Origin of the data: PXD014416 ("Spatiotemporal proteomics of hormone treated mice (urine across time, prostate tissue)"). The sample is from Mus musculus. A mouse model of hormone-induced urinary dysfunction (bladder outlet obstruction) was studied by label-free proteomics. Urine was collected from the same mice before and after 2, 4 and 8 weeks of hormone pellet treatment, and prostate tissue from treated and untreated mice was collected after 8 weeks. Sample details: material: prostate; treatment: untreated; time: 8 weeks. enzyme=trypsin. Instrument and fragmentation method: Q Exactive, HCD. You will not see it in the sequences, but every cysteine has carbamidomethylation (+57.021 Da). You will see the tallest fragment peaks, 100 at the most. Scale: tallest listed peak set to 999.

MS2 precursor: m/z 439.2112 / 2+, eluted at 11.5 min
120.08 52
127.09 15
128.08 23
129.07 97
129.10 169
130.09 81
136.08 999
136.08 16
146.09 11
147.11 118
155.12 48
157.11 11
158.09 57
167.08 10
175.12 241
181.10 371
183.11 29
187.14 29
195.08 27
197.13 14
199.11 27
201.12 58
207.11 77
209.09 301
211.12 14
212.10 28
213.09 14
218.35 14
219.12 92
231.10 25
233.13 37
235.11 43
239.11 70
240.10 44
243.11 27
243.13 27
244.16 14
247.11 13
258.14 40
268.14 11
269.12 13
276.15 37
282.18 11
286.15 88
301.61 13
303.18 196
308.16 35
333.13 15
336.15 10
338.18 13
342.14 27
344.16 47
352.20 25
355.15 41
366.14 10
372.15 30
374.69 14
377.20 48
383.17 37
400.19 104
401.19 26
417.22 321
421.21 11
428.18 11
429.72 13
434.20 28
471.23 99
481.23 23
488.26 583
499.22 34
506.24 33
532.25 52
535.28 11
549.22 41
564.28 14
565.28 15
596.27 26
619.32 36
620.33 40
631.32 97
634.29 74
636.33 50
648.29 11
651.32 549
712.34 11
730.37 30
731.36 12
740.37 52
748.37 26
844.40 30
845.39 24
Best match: EPYANQR
Confidence: 99%
Modifications: none; Mass error: -1.3 ppm; Explained intensity: 59%; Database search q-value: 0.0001; From protein: Scavenger receptor cysteine-rich domain-containing protein DMBT1 (Cdcp3, A0A1L1SUH6)
Peaks accounted for: 136.08 [immonium Y], 157.11 [y1-H2O], 158.09 [y1-NH3], 175.12 [y1], 199.11 [a2], 207.11 [int(YA-CO)], 209.09 [b2-H2O], 235.11 [int(YA)], 243.11 [int(NQ)], 286.15 [y2-NH3], 303.18 [y2], 372.15 [b3-H2O], 374.69 [y6^2+], 400.19 [y3-NH3], 417.22 [y3], 471.23 [y4-NH3], 488.26 [y4], 634.29 [y5-NH3], 651.32 [y5], 748.37 [y6]